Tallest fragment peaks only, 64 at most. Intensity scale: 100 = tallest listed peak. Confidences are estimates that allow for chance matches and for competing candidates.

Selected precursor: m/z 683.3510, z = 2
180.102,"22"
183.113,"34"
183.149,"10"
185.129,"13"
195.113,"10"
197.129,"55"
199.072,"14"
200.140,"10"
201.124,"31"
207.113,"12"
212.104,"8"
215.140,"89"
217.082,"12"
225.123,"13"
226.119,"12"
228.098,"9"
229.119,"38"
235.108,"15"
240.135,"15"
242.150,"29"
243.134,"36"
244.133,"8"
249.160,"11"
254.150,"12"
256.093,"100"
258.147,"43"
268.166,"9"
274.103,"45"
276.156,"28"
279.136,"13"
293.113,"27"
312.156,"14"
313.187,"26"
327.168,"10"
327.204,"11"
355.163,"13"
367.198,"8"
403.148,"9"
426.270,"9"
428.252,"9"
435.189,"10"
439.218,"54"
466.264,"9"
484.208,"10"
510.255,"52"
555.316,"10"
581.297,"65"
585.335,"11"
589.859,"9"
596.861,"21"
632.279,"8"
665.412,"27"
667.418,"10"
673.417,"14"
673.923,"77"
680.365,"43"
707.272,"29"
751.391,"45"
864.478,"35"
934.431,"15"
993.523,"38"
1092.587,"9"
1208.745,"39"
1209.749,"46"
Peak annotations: y(2) 276.16, y(3) 439.22, y(4) 510.26, y(5) 581.30, y(6) 680.37, y(7) 751.39, y(8) 864.48, y(9) 993.52, y(10) 1092.59, b(3) 274.10, y(2)-H2O 258.15, y(7)-H2O++ 367.20, b(3)-H2O 256.09, b(4)-H2O 355.16, b(5)-H2O 484.21, int AVA 242.15, int AVAA 313.19, int AAYE 435.19
First choice: GSEVELAVAAYEK
ID confidence: near certain, 99%
Close rivals: none in contention
Modifications: none; Cleavages seen: 9 of 12; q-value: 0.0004; Residues whose order the peaks leave open: G1-E3, E12-K13

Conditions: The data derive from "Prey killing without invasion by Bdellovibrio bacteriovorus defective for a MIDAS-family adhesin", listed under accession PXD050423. Experimental condition: organism: Escherichia coli prey with Bdellovibrio bacteriovorus predator; strain: B. bacteriovorus HD100 Δbd0875 on E. coli S17-1; material: empty bdelloplasts enriched by Percoll gradient; genotype: predator deletion of bd0875 (MIDAS adhesin). For digestion, trypsin was used. The instrument was Q Exactive, and the fragmentation method was HCD.